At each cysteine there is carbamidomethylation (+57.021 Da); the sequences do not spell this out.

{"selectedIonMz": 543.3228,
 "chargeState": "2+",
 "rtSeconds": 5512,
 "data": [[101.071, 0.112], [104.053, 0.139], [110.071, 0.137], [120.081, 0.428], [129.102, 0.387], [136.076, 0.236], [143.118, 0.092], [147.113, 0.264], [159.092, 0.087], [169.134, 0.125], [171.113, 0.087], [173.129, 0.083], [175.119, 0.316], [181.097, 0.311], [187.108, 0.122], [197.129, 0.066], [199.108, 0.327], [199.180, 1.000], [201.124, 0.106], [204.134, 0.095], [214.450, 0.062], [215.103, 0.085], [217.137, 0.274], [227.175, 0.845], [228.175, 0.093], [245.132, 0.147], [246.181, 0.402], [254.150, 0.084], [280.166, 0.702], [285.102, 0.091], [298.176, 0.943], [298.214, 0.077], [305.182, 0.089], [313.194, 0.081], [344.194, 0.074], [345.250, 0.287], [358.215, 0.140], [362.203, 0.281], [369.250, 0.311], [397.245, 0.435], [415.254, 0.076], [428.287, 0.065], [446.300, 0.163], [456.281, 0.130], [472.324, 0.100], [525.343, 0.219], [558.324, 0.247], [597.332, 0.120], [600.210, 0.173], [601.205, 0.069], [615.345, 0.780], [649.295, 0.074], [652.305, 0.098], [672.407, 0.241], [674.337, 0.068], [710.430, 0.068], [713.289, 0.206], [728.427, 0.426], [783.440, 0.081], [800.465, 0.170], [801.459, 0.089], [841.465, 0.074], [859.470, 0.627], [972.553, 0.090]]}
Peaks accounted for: y1 +K (147.113); y2 +G (204.134); y3 +T (305.182); y4 +G (362.203); y6 +PV (558.324); y7 +G (615.345); y8 +L (728.427); y9 +M (859.470); y10 +L (972.553); b2 +IL (227.175); b3 +M (358.215); y1-H2O (129.102); y2-NH3 (187.108); y4-H2O (344.194); y7-H2O (597.332); y9-H2O (841.465); a2 (199.180); internal-GPV (254.150); immonium M (104.053)
Top candidate: ILMLGPVGTGK, probability 0.99
Modifications: none
Calculated mass: 1084.6315 Da
Bonds covered: 9 of 10
Neutral mass: 1084.631 Da

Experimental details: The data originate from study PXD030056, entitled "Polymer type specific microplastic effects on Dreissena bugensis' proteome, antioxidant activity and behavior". Sample organism: Dreissena rostriformis bugensis. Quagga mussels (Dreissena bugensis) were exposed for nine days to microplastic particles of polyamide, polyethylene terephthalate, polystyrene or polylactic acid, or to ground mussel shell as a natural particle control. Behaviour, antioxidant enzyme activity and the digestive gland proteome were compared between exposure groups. Sample conditions: material: digestive gland. Digestion: trypsin. Acquisition was done on Q Exactive HF-X.